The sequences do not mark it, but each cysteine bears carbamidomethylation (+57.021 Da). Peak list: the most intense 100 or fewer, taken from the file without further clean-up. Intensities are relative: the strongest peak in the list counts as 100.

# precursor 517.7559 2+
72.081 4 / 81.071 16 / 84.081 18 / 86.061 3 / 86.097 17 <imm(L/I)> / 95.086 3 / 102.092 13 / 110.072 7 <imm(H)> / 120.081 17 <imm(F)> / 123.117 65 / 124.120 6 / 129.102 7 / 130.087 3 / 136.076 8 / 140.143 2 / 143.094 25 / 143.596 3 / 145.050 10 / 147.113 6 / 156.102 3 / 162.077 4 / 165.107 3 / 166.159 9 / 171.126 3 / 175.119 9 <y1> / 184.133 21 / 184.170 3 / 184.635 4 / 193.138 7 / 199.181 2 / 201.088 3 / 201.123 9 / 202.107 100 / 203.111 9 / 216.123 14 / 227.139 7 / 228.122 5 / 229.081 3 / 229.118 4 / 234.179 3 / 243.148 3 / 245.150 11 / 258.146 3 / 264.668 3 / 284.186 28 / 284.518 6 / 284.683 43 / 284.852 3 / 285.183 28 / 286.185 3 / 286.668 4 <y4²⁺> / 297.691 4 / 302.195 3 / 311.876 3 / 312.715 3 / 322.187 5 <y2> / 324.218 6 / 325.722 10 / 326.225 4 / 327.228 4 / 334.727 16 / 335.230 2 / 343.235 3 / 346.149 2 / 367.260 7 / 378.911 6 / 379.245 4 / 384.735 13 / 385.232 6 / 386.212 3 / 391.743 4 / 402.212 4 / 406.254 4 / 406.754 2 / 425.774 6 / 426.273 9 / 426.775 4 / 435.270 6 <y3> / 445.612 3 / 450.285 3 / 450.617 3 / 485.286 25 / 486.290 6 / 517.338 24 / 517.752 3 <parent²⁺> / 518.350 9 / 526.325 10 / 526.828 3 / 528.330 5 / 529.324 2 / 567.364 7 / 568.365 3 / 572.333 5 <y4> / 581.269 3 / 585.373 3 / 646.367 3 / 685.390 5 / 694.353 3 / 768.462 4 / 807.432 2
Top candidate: EDAFHIFR (0.90)
Mods: none
Formula: C48H67N13O13
Monoisotopic mass: 1033.4981 Da
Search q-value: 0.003
Species: Mus musculus
Precursor neutral mass: 1033.497 Da
Stretches of unproven order: E1-F4

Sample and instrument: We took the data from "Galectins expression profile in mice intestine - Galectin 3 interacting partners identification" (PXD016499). This one is from Mus musculus. The sample: strain: C57BL/6; material: jejunum enterocytes. The digesting enzyme was trypsin. For these spectra the fragmentation method was HCD.